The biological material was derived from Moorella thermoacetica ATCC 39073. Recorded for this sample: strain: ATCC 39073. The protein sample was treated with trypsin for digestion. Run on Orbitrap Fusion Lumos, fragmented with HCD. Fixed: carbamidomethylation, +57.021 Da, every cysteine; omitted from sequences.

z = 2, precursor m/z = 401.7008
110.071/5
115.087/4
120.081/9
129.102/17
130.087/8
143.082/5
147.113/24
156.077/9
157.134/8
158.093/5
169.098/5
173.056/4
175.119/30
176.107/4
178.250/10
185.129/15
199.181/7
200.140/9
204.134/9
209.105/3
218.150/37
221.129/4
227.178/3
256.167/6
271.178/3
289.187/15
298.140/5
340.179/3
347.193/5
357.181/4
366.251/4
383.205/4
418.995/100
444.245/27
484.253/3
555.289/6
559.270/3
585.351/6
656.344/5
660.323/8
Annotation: 147.113 = y1 +K; 347.193 = y3 +AE; 444.245 = y4 +P; 559.270 = y5 +D; 660.323 = y6 +T; 143.082 = b2 +AA; 129.102 = y1-H2O; 130.087 = y1-NH3; 357.181 = y7-H2O^2; 115.087 = a2; 298.140 = internal-PAE
Proposed peptide: AATDPAEK - 0.98
Mods: none
Theoretical neutral mass: 801.3868 Da
Error: +0.2 ppm
Backbone bonds with an ion: 5 of 7
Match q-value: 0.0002
Residues whose order the peaks leave open: A6-E7